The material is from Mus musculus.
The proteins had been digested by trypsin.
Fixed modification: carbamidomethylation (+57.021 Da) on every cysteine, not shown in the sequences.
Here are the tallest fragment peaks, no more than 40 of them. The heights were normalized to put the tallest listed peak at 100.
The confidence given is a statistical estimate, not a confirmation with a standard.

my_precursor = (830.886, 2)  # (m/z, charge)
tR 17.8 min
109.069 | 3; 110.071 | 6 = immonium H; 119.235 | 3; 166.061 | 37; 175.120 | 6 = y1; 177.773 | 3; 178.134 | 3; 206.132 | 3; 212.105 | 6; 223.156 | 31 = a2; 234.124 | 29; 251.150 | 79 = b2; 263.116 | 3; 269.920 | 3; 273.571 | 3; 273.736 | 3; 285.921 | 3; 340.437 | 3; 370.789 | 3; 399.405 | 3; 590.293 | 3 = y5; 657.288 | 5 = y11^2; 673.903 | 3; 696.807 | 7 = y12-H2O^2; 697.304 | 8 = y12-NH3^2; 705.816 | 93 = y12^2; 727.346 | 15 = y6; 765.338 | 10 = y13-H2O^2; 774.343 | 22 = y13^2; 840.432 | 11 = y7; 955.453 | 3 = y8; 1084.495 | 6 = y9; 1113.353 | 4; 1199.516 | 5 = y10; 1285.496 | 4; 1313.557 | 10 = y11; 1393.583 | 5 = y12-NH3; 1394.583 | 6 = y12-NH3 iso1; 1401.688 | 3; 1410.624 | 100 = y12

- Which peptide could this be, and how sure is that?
  LHPNDEDIHTANER
Est. probability: 99%

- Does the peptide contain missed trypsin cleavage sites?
  It has none.

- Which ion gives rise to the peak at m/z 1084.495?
  The peak at m/z 1084.495 is y9: the last 9 residues (EDIHTANER), charge 1+.

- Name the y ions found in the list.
  y1, y5, y6, y7, y8, y9, y10, y11, y12 and y13.

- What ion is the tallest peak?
  For m/z 1410.624, the assignment is y12: the last 12 residues (PNDEDIHTANER), charge 1+.